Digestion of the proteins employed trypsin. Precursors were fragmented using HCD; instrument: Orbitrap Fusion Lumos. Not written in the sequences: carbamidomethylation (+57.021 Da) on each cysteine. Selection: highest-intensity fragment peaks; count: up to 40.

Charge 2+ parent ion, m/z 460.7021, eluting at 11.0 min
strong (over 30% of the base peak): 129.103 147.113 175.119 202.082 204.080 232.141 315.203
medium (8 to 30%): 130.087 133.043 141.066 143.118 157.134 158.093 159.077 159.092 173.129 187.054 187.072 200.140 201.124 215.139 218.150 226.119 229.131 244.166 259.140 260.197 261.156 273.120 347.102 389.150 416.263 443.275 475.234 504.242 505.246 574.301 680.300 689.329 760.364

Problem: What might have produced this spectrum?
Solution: CADVCPAK (confidence 0.99)

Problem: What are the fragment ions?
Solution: 147.113 = y1, 218.150 = y2, 315.203 = y3, 475.234 = y4, 574.301 = y5, 689.329 = y6, 760.364 = y7, 347.102 = b3, 129.103 = y1-H2O, 130.087 = y1-NH3, 200.140 = y2-H2O, 201.124 = y2-NH3, 133.043 = a1, 204.080 = a2

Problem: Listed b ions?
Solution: b3.

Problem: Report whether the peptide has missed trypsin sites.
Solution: Zero.